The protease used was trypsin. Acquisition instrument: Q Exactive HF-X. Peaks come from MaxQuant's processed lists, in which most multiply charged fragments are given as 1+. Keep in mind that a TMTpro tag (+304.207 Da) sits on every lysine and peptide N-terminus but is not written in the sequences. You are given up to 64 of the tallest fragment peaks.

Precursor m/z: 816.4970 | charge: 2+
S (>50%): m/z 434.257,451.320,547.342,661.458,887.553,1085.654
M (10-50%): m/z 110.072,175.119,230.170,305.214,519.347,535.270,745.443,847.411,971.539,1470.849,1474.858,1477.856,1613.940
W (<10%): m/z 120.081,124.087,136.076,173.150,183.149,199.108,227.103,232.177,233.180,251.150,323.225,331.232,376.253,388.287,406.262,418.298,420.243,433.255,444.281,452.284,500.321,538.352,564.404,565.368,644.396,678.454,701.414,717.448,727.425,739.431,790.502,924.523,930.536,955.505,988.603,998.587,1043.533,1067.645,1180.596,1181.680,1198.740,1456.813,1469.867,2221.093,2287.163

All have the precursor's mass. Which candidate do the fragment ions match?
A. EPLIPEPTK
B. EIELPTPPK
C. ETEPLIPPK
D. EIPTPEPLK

D; EIPTPEPLK. The number of matched b and y ions is 6 for A, 6 for B, 4 for C and 15 for D.

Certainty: 99%
Fragment matches: PT internal 199.108, PE internal 227.103, cleaved tag 305.214, a1 406.262, b1 434.257, y5^2 444.281, y1 451.320, a2 519.347, b2 547.342, y2 564.404, b3 644.396, y3 661.458, a4 717.448, b4-H2O 727.425, b4 745.443, y4 790.502, y5 887.553, b6 971.539, y6 988.603, y7-H2O 1067.645, y7 1085.654, b8 1181.680, y8 1198.740